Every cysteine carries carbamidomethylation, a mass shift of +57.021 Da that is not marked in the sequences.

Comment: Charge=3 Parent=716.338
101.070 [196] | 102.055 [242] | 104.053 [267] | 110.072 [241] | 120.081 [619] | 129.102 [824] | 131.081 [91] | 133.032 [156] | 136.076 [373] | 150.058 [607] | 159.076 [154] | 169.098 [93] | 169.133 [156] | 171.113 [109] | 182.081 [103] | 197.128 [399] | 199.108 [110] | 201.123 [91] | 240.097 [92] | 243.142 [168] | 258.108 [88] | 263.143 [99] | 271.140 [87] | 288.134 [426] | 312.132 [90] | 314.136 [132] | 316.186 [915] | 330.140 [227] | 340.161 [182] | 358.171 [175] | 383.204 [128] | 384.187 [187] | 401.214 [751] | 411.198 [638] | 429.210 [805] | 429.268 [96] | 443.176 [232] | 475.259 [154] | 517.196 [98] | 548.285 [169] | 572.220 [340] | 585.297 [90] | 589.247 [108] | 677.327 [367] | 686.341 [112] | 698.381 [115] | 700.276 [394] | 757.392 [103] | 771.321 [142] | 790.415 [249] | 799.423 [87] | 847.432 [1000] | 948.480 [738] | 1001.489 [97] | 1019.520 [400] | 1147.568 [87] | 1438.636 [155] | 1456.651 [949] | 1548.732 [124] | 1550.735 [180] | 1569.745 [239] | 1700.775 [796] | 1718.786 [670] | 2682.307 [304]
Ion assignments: 150.06 [y1+ +M]; 263.14 [y2+ +I]; 548.29 [y4+ +RE]; 677.33 [y5+ +E]; 790.42 [y6+ +L]; 847.43 [y7+ +G]; 948.48 [y8+ +T]; 1019.52 [y9+ +A]; 1147.57 [y10+ +Q]; 1718.79 [y15+]; 159.08 [b2+ +AS]; 330.14 [b5+ +GGG]; 429.21 [b6+ +V]; 1700.78 [y15-H2O+]; 312.13 [b5-H2O+]; 411.20 [b6-H2O+]; 131.08 [a2+]; 401.21 [a6+]; 169.13 [int VP-CO]; 171.11 [int GL]; 197.13 [int VP]; 199.11 [int PT]; 240.10 [int EQ-H2O]; 258.11 [int EQ]; 271.14 [int GGGV]; 314.14 [int PTD]; 358.17 [int QATG]; 443.18 [int PTDE]; 572.22 [int PTDEE]; 700.28 [int PTDEEQ]; 101.07 [imm Q]; 102.06 [imm E]; 104.05 [imm M]
Candidate peptides:
1) ASGGGVPTDEEQATGLEREIM (99%)
Mods: none
Chemical formula: C87H143N25O36S
Share of listed intensity explained: 59%
Bond coverage: 12 of 20
Measured neutral mass: 2145.992 Da

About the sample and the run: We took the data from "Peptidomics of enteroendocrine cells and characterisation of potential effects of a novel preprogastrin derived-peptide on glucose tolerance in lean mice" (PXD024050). The biological material was derived from Mus musculus. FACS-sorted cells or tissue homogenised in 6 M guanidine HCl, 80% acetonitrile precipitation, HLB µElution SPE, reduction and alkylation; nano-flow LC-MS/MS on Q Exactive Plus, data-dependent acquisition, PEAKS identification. No protease was added before measurement.